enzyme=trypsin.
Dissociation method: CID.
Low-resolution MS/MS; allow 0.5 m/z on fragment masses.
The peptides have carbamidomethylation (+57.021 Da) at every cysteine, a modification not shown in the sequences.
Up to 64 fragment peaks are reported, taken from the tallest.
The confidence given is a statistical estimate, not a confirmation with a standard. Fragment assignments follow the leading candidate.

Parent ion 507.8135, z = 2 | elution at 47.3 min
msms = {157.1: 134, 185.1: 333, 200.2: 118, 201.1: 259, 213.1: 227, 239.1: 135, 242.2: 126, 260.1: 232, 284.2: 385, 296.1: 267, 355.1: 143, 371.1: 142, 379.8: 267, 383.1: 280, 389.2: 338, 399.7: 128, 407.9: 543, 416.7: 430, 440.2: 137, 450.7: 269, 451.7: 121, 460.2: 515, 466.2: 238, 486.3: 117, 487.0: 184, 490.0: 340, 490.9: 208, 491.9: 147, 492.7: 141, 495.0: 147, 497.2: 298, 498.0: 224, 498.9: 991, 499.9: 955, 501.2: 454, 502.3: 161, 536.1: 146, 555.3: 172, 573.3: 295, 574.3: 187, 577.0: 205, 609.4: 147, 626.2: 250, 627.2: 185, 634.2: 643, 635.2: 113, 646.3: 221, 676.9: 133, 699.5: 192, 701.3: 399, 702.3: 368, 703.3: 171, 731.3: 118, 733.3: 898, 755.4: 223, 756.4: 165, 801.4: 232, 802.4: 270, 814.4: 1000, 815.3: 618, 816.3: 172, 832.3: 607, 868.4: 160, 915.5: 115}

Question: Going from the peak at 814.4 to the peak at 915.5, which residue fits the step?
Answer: They sit 101.1 apart, and that matches threonine (T) (residue mass 101.0).

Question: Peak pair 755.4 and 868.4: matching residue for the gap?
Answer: The difference is 113.0, which corresponds to leucine or isoleucine (L/I), residue mass 113.1.

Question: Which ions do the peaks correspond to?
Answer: 260.1: y2 +IK | 389.2: y3 +E | 460.2: y4 +A | 573.3: y5 +L | 701.3: y6 +Q | 814.4: y7 +L | 407.9: y7++ | 915.5: y8 +T | 201.1: b2 +VT | 555.3: b5 +LQL | 626.2: b6 +A | 755.4: b7 +E | 868.4: b8 +I | 242.2: y2-H2O | 371.1: y3-H2O | 296.1: b3-H2O | 498.9: p-H2O++ | 815.3: y7 iso1

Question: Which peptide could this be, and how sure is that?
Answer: VTLQLAEIK (prob. 0.99)

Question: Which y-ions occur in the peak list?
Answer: y2, y3, y4, y5, y6, y7 and y8.

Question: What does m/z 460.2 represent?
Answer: m/z: 460.2 | Ion: y4 | Description: the last 4 residues (AEIK), charge 1+

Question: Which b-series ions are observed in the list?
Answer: b2, b5, b6, b7 and b8.